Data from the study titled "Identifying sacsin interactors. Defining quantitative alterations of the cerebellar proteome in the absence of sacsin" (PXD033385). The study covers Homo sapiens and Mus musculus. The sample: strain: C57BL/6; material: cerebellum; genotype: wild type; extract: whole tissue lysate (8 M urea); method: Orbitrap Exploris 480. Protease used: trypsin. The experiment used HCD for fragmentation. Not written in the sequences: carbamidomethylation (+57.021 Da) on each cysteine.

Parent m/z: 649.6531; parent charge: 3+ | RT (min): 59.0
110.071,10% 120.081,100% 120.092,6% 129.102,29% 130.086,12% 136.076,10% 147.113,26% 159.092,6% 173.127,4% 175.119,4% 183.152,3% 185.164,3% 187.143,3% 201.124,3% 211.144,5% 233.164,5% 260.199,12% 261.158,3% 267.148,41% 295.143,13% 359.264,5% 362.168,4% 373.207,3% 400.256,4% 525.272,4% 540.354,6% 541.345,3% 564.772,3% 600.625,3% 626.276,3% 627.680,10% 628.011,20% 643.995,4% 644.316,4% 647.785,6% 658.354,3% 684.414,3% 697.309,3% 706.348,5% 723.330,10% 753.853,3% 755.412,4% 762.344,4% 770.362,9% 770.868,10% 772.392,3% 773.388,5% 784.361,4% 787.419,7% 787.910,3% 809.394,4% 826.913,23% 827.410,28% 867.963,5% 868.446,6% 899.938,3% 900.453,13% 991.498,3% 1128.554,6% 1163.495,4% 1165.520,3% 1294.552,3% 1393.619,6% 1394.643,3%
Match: FFLEN[-17.0265]GKHDEAWMVLK, likely
Observed mass: 1945.937 Da
Peak assignments:
110.071,10%(imm. H) 120.081,100%(imm. F) 120.092,6%(n/a) 129.102,29%(y1-H2O) 130.086,12%(y1-NH3) 136.076,10%(n/a) 147.113,26%(y1) 159.092,6%(imm. W) 173.127,4%(n/a) 175.119,4%(n/a) 183.152,3%(n/a) 185.164,3%(n/a) 187.143,3%(n/a) 201.124,3%(n/a) 211.144,5%(n/a) 233.164,5%(n/a) 260.199,12%(y2) 261.158,3%(n/a) 267.148,41%(a2) 295.143,13%(b2) 359.264,5%(y3) 362.168,4%(n/a) 373.207,3%(n/a) 400.256,4%(n/a) 525.272,4%(n/a) 540.354,6%(n/a) 541.345,3%(n/a) 564.772,3%(y9++) 600.625,3%(n/a) 626.276,3%(n/a) 627.680,10%(n/a) 628.011,20%(n/a) 643.995,4%(n/a) 644.316,4%(n/a) 647.785,6%(n/a) 658.354,3%(n/a) 684.414,3%(n/a) 697.309,3%(n/a) 706.348,5%(n/a) 723.330,10%(n/a) 753.853,3%(n/a) 755.412,4%(n/a) 762.344,4%(n/a) 770.362,9%(y13++) 770.868,10%(y13++ M+1) 772.392,3%(n/a) 773.388,5%(n/a) 784.361,4%(n/a) 787.419,7%(n/a) 787.910,3%(n/a) 809.394,4%(n/a) 826.913,23%(y14++) 827.410,28%(y14++ M+1) 867.963,5%(n/a) 868.446,6%(n/a) 899.938,3%(n/a) 900.453,13%(y15++) 991.498,3%(y8) 1128.554,6%(y9) 1163.495,4%(n/a) 1165.520,3%(n/a) 1294.552,3%(n/a) 1393.619,6%(n/a) 1394.643,3%(n/a)